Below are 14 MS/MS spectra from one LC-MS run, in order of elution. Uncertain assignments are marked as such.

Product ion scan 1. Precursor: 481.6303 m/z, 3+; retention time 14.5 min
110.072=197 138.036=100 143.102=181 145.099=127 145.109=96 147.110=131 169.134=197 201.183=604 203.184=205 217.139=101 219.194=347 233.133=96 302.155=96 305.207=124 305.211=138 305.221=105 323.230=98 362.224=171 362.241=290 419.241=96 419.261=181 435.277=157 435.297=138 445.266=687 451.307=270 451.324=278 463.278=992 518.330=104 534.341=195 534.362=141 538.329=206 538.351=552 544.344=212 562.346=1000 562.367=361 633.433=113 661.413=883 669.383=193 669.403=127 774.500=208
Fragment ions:
mz,ion
562.346,b3
463.278,b2
661.413,b4
445.266,b2-H2O
538.351,y2
362.241,b1
451.324,y1
544.344,b3-H2O
774.500,b5
669.383,y3
435.277,a2
534.362,a3
305.211,whole tag
Plausible peptides: {"(+304.21)-GTVVLMSK(+304.21)": "confident"}
Chemical formula: C50[13C]14H115N15[15N]2O17S
Precursor error: -6.7 ppm
Matched intensity: 55%

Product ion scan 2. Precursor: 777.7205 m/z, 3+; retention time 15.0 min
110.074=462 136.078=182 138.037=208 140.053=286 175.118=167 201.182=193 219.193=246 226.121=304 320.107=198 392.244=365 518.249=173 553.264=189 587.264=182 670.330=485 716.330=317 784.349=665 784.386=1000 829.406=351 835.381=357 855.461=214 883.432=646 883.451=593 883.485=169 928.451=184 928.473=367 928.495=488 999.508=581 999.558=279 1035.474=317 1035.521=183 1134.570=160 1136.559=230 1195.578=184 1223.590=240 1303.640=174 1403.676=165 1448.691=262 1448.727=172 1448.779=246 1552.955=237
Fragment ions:
mz,ion
784.386,b4
883.451,b5
999.508,y8
928.495,y7
670.330,b3
110.074,Imm-H
392.244,b1
829.406,y6
716.330,y5
1223.590,y10
1136.559,y9
553.264,y4
1195.578,b8
136.078,Imm-Y
1448.727,y12
175.118,y1
1403.676,b10
Plausible peptides: {"(+304.21)-SYDNVPQSHAVLYYSQR": "confident"}
Chemical formula: C97[13C]7H155N28[15N]O32
Precursor error: -8.6 ppm
Matched intensity: 50%

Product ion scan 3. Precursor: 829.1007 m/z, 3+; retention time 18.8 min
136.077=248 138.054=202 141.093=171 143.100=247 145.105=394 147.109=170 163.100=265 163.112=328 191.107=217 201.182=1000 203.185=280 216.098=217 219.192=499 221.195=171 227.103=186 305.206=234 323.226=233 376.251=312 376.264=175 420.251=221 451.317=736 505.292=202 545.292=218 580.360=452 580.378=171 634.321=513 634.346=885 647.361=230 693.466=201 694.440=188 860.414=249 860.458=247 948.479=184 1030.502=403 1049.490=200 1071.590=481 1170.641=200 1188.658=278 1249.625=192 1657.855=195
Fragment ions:
mz,ion
634.346,b3
451.317,y1
580.360,y2
1030.502,b7-H2O
376.251,b1
860.414,b5
505.292,b2
Plausible peptides: {"(+304.21)-AEEPESTVTSQESLIEK(+304.21)": "probable"}
Chemical formula: C92[13C]14H177N25[15N]2O40
Precursor error: -10.2 ppm
Matched intensity: 27%
Organism: Arachis hypogaea

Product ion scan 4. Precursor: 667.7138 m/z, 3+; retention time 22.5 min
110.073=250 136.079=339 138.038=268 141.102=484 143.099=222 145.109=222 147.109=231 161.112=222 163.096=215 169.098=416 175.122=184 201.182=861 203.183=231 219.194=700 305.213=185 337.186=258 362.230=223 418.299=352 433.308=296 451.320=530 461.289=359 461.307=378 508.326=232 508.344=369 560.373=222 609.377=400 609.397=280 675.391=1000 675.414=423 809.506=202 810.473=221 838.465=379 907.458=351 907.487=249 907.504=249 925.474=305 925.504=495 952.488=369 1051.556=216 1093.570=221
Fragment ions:
mz,ion
675.391,b4
451.320,y1
925.504,b6
838.465,b5
461.307,b2
508.344,y2
433.308,a2
609.397,y3
907.487,b6-H2O
362.230,b1
560.373,b3
1093.570,b8
810.473,a5
809.506,y5
305.213,whole tag
Plausible peptides: {"(+304.21)-GVVDYSPAVSLTGK(+304.21)": "confident"}
Chemical formula: C76[13C]14H149N21[15N]2O27
Precursor error: -10.4 ppm
Matched intensity: 39%

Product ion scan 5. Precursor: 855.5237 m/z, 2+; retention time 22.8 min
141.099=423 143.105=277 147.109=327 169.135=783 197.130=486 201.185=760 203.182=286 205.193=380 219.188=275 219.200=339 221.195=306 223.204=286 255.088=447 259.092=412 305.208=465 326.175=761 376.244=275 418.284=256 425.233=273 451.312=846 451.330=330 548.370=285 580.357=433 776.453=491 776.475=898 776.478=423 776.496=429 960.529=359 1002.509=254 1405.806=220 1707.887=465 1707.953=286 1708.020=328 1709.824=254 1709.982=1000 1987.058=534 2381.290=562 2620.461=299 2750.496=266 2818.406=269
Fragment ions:
mz,ion
451.312,y1
548.370,a3
376.244,b1
Plausible peptides: {"(+304.21)-AVTITLEVQK(+304.21)": "possible"}

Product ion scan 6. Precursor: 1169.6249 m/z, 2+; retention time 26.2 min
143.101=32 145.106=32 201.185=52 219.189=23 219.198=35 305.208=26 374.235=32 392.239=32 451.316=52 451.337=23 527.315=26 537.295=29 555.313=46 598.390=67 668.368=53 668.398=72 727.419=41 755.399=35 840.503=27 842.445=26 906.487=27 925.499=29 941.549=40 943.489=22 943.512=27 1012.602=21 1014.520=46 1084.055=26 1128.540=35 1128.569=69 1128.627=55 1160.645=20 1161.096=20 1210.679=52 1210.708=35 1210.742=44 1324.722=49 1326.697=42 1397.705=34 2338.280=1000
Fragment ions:
mz,ion
668.398,b3
1128.569,b8
598.390,y2
451.316,y1
1324.722,y9
1014.520,b7
555.313,b2
1326.697,b10
727.419,y3
941.549,y5
1210.708,y8
1397.705,b11
392.239,b1
537.295,b2-H2O
925.499,b6-H2O
943.512,b6
840.503,y4
305.208,whole tag
527.315,a2
842.445,b5
1012.602,y6
1160.645,prec-H2O(2+)
1161.096,prec-NH3(2+)
Plausible peptides: {"(+304.21)-SYISSTANPTATLEFK(+304.21)": "confident"}
Chemical formula: C91[13C]14H168N24[15N]2O33
Precursor error: -13.9 ppm
Matched intensity: 36%

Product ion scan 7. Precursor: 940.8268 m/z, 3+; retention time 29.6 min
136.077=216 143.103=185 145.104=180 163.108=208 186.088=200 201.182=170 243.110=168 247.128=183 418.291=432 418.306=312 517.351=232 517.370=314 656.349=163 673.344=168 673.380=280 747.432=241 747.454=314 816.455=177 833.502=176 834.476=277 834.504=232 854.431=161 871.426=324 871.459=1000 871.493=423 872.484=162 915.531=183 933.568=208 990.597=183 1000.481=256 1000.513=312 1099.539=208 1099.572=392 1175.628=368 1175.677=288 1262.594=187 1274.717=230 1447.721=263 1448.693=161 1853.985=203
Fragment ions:
mz,ion
871.459,y8
418.291,b1
1099.572,y10
517.370,b2
747.454,b4
1000.513,y9
1175.677,b9
834.476,b5
1447.721,y13
1274.717,b10
136.077,Imm-Y
933.568,b6
186.088,GQ internal
990.597,b7
915.531,b6-H2O
243.110,GGQ internal
656.349,y6-NH3
854.431,y8-NH3
Plausible peptides: {"(+304.21)-IVTESVGGQVVGQYVEPTPVQSSR": "confident"}
Chemical formula: C116[13C]7H202N33[15N]O41
Precursor error: -13.7 ppm
Matched intensity: 51%

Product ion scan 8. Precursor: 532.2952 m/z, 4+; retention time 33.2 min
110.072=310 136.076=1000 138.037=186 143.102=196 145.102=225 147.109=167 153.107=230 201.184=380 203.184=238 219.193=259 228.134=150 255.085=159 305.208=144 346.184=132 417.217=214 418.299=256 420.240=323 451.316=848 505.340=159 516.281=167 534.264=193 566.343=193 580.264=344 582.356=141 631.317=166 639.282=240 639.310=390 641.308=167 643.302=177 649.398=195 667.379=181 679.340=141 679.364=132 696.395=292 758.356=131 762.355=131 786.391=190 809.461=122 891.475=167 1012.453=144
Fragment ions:
mz,ion
451.316,y1
580.264,b2
566.343,y2
667.379,y3
891.475,b5
679.340,b3
Plausible peptides: {"(+304.21)-C(+57.02)DVIVINMPLTDK(+304.21)": "probable"}
Chemical formula: C79[13C]14H160N22[15N]2O27S2
Precursor error: -10.3 ppm
Matched intensity: 20%
Organism: Arachis hypogaea

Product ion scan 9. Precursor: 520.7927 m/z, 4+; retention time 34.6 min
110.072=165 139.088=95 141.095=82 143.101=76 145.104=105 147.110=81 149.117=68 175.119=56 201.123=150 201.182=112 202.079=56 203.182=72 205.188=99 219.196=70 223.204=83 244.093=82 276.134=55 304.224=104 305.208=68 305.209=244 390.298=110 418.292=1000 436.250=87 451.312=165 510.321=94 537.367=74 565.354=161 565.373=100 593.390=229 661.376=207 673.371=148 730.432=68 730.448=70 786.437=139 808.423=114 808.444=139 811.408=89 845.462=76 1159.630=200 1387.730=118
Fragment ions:
mz,ion
418.292,b1
305.209,whole tag
593.390,y3
1159.630,y8
451.312,y1
110.072,Imm-H
201.123,IS internal
808.444,b4
1387.730,y10
390.298,a1
565.373,b2
244.093,QD internal
845.462,y5
537.367,a2
730.448,y4
202.079,SN internal
276.134,FQ internal
Plausible peptides: {"(+304.21)-LFQDISNLDHAAK(+304.21)": "confident"}
Chemical formula: C79[13C]14H150N24[15N]2O27
Precursor error: -7.5 ppm
Matched intensity: 57%

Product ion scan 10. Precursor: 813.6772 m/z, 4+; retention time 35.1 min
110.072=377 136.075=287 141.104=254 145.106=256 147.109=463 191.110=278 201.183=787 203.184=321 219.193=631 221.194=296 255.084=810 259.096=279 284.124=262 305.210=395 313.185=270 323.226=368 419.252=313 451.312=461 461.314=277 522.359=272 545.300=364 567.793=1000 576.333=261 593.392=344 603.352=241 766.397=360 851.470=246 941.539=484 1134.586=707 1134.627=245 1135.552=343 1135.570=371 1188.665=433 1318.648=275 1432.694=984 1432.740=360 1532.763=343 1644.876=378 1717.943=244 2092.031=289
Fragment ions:
mz,ion
567.793,b8(2+)
1432.694,b11
1134.586,b8
451.312,y1
305.210,whole tag
1644.876,b13
766.397,b12(2+)
593.392,y3
461.314,b1
1318.648,b10
522.359,y2
284.124,PAD internal
851.470,b5
Plausible peptides: {"(+304.21)-RFEGGPADPSNVLVFEDAPSGVLAAK(+304.21)": "probable"}
Chemical formula: C132[13C]14H231N37[15N]2O44
Precursor error: -20.0 ppm
Matched intensity: 37%

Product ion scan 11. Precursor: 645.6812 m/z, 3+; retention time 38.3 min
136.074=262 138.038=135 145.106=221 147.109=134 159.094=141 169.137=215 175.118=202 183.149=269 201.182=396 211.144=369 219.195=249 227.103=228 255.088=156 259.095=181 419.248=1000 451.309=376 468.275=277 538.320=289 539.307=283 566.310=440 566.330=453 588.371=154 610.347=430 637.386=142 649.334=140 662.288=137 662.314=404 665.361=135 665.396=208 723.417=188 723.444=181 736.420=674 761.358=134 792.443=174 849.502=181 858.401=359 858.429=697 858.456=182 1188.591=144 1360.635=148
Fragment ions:
mz,ion
419.248,b1
858.429,y8
736.420,b4
566.330,b2
662.314,y6
538.320,a2
665.396,b3
175.118,y1
849.502,b5
637.386,a3
Plausible peptides: {"(+304.21)-NFVAILDPVTGEAER": "confident"}
Chemical formula: C79[13C]7H139N22[15N]O27
Precursor error: -10.2 ppm
Matched intensity: 38%
Organism: Arachis hypogaea

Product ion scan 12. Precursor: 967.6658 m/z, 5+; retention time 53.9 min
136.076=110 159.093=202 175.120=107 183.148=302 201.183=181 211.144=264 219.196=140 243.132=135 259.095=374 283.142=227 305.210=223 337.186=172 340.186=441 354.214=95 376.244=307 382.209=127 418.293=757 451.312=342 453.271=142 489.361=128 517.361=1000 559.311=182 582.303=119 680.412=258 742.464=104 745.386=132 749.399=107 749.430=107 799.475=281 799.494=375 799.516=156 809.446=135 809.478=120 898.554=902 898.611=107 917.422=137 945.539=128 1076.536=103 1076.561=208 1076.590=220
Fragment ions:
mz,ion
517.361,b2
898.554,b6
418.293,b1
799.494,b5
451.312,y1
183.148,PL-CO internal
211.144,PL internal
680.412,y3
305.210,whole tag
159.093,Imm-W
453.271,y5-NH3(2+)
243.132,LE internal
489.361,a2
809.478,y4
582.303,PLEIE internal
136.076,Imm-Y
742.464,b4
Plausible peptides: {"(+304.21)-IVPQGVPLEIEFSDENPLEC(+57.02)ASSSQWM(+15.99)VYGDNIETQK(+304.21)": "possible"}

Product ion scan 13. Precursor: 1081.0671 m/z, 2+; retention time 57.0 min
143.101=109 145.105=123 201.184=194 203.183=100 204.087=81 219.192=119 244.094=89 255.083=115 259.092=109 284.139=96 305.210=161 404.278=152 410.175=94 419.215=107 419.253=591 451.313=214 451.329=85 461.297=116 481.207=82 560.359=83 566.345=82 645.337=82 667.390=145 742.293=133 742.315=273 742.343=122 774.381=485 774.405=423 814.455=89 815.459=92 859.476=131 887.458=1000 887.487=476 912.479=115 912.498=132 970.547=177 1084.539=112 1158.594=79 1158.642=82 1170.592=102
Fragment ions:
mz,ion
404.278,b1
912.498,y8
461.297,b2
1084.539,y10
Plausible peptides: {"(+304.21)-VGVTMTAIGDTIYVFGGR": "possible"}

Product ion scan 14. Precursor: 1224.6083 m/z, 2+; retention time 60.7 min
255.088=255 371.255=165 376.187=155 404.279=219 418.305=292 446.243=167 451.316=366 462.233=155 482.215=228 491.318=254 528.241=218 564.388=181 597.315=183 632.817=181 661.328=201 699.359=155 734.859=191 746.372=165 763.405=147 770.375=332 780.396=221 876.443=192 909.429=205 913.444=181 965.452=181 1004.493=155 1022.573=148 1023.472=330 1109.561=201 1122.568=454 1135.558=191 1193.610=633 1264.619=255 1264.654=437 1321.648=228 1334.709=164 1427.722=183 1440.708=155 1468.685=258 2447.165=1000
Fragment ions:
mz,ion
1193.610,b10
1122.568,b9
1023.472,b8
1468.685,b13
1264.619,b11
491.318,b2
1321.648,b12
780.396,b5
404.279,b1
909.429,b6
1109.561,y10-H2O
Plausible peptides: {"(+304.21)-VSSSDEGGVAAGFAVLDSVYLT": "probable"}
Chemical formula: C101[13C]7H170N25[15N]O38
Precursor error: -14.5 ppm
Matched intensity: 33%

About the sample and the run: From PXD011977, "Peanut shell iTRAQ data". The sample derives from Arachis hypogaea. Peptides were produced with trypsin as the protease. The measurements were made on TripleTOF 5600.